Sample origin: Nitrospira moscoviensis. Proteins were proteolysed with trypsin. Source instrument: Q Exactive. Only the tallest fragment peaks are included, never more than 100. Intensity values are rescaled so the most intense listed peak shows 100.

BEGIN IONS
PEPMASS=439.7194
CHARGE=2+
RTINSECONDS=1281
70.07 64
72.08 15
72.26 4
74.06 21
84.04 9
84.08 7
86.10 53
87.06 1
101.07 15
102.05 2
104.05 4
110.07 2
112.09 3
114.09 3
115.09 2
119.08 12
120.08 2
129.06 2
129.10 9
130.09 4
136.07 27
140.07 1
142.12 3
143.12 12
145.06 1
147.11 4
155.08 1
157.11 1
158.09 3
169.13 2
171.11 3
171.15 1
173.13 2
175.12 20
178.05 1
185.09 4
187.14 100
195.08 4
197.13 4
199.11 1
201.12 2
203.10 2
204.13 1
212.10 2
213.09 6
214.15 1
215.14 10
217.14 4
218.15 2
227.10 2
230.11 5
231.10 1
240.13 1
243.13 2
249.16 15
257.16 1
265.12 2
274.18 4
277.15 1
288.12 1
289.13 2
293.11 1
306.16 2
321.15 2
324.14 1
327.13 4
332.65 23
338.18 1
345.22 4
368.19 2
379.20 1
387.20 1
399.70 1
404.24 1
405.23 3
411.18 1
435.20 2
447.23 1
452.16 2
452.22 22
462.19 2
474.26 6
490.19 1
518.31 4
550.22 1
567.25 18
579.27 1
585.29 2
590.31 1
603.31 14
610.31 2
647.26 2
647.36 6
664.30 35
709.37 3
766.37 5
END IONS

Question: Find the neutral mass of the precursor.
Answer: The expression (m/z − 1.00728) × 2 evaluates to 877.424 Da.

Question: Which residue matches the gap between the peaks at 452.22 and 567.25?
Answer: Peak-to-peak difference 115.03; matches aspartate (D), residue mass 115.03.

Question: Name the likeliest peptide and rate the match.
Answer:
  TLPDNYR [0.99]

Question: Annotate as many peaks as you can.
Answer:
a2	187.14
imm P	70.07
imm L/I	86.10
y5	664.30
imm Y	136.07
y5 2+	332.65
y3	452.22
a1	74.06
y1	175.12
y4	567.25
b2	215.14
int(PD)	213.09
b2-H2O	197.13
int(PDN)	327.13
int(PD-CO)	185.09
imm R-NH3	112.09
y1-NH3	158.09
y3-NH3	435.20
y2-NH3	321.15
y2	338.18
y5-NH3 2+	324.14
y4-NH3	550.22
int(PDNY)	490.19
imm N	87.06
y1-H2O	157.11

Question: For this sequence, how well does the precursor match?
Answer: A theoretical m/z of 439.7220 puts the error at -5.8 ppm.

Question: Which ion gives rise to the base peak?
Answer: The m/z 187.14 peak is a2, meaning the first 2 residues (TL), charge 1+, minus CO.

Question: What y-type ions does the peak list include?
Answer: y1, y2, y3, y4 and y5.